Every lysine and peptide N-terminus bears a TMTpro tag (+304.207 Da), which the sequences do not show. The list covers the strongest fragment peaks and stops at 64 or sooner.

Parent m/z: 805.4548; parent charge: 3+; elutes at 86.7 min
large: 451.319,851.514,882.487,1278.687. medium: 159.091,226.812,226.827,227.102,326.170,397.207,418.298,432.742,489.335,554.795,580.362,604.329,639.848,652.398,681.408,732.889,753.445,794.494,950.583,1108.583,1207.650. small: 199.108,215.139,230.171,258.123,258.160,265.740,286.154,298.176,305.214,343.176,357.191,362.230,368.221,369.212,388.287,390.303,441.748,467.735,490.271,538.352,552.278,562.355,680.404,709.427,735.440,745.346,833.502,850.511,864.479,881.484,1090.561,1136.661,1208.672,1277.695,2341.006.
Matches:
1. IAYTEPEVAWVGLTEK (0.99)
Chemical formula: C100[13C]14H178N20[15N]4O32 | Calculated mass: 2413.3390 Da | Error: +1.5 ppm | Bond coverage: 14 of 15 | Neutral mass: 2413.343 Da
Identified fragments:
159.091	immonium W
199.108	internal-EP-CO
215.139	internal-LT
227.102	internal-EP
258.123	internal-AW
258.160	internal-WV-CO
286.154	internal-WV
305.214	intact tag
326.170	internal-PEV
343.176	internal-WVG
357.191	internal-VAW
390.303	a1
397.207	internal-PEVA
418.298	b1
451.319	y1
489.335	b2
562.355	y2-H2O
580.362	y2
652.398	b3
681.408	y3
735.440	b4-H2O
753.445	b4
794.494	y4
833.502	y5-H2O
851.514	y5
864.479	b5-H2O
882.487	b5
950.583	y6
1108.583	b7
1136.661	y7
1207.650	b8
1278.687	b9

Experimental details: Enzyme: trypsin. The peptides were measured on Orbitrap Fusion Lumos.